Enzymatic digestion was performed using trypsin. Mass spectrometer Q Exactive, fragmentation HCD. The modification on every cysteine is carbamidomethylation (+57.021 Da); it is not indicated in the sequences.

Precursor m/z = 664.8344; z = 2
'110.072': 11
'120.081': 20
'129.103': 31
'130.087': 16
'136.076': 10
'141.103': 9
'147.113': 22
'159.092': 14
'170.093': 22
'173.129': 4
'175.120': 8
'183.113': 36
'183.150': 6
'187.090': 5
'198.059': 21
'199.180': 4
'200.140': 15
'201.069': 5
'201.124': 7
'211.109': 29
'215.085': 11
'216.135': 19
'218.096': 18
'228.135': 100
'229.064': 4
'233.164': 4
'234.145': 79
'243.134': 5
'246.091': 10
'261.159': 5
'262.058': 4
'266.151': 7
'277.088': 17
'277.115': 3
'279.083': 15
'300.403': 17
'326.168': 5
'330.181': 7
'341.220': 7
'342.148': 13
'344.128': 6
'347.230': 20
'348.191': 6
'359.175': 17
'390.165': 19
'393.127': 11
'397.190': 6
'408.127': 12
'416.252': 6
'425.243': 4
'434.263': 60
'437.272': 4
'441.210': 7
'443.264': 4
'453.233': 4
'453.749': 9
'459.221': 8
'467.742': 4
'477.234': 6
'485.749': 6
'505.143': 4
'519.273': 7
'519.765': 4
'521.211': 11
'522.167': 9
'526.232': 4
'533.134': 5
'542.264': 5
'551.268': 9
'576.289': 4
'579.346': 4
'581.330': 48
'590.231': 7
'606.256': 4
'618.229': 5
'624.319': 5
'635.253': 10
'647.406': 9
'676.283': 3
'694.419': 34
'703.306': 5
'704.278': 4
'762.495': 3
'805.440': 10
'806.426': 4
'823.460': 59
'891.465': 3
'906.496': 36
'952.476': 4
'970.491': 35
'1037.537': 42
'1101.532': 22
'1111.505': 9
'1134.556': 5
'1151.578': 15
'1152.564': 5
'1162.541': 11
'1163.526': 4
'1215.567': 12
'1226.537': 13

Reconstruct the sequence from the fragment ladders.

The neutral mass calculated from the precursor m/z 664.8344 and charge 2+ is 1327.654 Da.

With water plus a proton (19.018) as the starting point, the y ladder from the C-terminus reads:
y1 147.113: +128.095 = K
y2 234.145: +87.032 = S
y3 347.230: +113.085 = L/I
y4 434.263: +87.033 = S
y5 581.330: +147.067 = F
y6 694.419: +113.089 = L/I
y7 823.460: +129.041 = E
y8 970.491: +147.031 = M(+15.99)
y9 1101.532: +131.041 = M
y10 1215.567: +114.035 = N
Remaining mass between the last y ion and MH+: 113.09 = L/I

The b ions, taken from the N-terminus, build up from a proton (1.007):
b2 228.135: +227.128 = maybe A + R, or L/I + N, or Q + V; order not shown
b3 359.175: +131.040 = M
b5 635.253: +276.078 = maybe E + M(+15.99); order not shown

matched_peptide = INMM[+15.9949]ELFSISK; calculated_mass = 1327.652 Da. These steps cannot tell L from I.

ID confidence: secure
Ion assignments:
| m/z | ion |
|---|---|
| 120.081 | immonium F |
| 129.103 | y1-H2O |
| 130.087 | y1-NH3 |
| 147.113 | y1 |
| 173.129 | internal-SI-CO |
| 183.113 | internal-SI-H2O |
| 200.140 | a2 |
| 201.124 | internal-SI |
| 211.109 | b2-NH3 |
| 216.135 | y2-H2O |
| 218.096 | internal-NM-CO |
| 228.135 | b2 |
| 233.164 | internal-LF-CO |
| 234.145 | y2 |
| 243.134 | internal-EL |
| 246.091 | internal-NM |
| 261.159 | internal-LF |
| 277.088 | internal-M[+15.9949]E |
| 279.083 | internal-MM[+15.9949] |
| 330.181 | internal-LFS-H2O |
| 342.148 | b3-NH3 |
| 347.230 | y3 |
| 348.191 | internal-LFS |
| 359.175 | b3 |
| 393.127 | internal-NMM[+15.9949] |
| 408.127 | internal-MM[+15.9949]E |
| 416.252 | y4-H2O |
| 434.263 | y4 |
| 453.749 | y8-CH4SO^2 |
| 477.234 | y8-NH3^2 |
| 485.749 | y8^2 |
| 519.273 | y9-CH4SO^2 |
| 521.211 | internal-MM[+15.9949]EL |
| 522.167 | internal-NMM[+15.9949]E |
| 542.264 | y9-H2O^2 |
| 551.268 | y9^2 |
| 581.330 | y5 |
| 618.229 | b5-NH3 |
| 635.253 | b5 |
| 694.419 | y6 |
| 805.440 | y7-H2O |
| 806.426 | y7-NH3 |
| 823.460 | y7 |
| 906.496 | y8-CH4SO |
| 952.476 | y8-H2O |
| 970.491 | y8 |
| 1037.537 | y9-CH4SO |
| 1101.532 | y9 |
| 1151.578 | y10-CH4SO |
| 1215.567 | y10 |